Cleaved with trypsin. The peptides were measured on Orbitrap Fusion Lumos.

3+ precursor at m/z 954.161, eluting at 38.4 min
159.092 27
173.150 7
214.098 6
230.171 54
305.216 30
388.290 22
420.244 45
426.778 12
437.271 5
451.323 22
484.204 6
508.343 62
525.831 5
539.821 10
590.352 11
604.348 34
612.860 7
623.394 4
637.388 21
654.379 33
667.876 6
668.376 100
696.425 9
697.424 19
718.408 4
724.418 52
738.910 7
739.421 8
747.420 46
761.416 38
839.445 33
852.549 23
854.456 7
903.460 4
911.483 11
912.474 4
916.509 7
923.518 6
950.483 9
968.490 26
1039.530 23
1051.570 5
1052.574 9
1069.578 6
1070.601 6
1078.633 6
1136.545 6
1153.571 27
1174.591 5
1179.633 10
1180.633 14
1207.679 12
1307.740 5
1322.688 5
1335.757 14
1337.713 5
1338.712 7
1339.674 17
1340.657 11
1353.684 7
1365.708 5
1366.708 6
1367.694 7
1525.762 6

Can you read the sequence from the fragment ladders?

With m/z 954.161 and charge 3+, the precursor has a neutral mass of 2859.461 Da.

We read the y series from the C-terminus, starting from water plus a proton (19.018):
y1 451.323: +432.305 = K(+304.21)
y2 508.343: +57.020 = G
y3 637.388: +129.045 = E
y4 724.418: +87.030 = S
y5 839.445: +115.027 = D
y6 968.490: +129.045 = E
y7 1039.530: +71.040 = A
y8 1153.571: +114.041 = N
Difference between MH+ and the last y ion: 1706.90 = residues not identified by this step

b series, reading in from the N-terminus, initial value a proton (1.007):
b1 420.244: +419.237 = D with the terminal +304.21
b2 852.549: +432.305 = K(+304.21)
b4 1078.633: +226.084 = a gap consistent with E + P
b5 1207.679: +129.046 = E
b6 1335.757: +128.078 = Q

The complement of y 1153.571 lies 372.15 from b 1335.757: a gap consistent with W + W

These singly charged ions give only part of the sequence: [+304.2071]-DK[+304.2071][226.084]EQ[372.15]NAEDSEGK[+304.2071].

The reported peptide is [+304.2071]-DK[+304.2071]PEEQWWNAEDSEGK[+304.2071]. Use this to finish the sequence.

226.084 Da is PE, whose residues add up to 226.095.
372.15 Da is WW, whose residues add up to 372.159.
Total: 2859.450 Da calculated, 2859.461 Da from the precursor.

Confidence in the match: 0.99
Annotated peaks:
159.09: W immonium
305.22: intact tag
420.24: b1
426.78: b2 2+
451.32: y1
484.20: int(PEEQ)
508.34: y2
539.82: b4 2+
604.35: b5 2+
637.39: y3
668.38: b6 2+
724.42: y4
761.42: b7 2+
839.45: y5
852.55: b2
854.46: b8 2+
911.48: b9 2+
950.48: y6-H2O
968.49: y6
1039.53: y7
1078.63: b4
1136.55: y8-NH3
1153.57: y8
1207.68: b5
1335.76: b6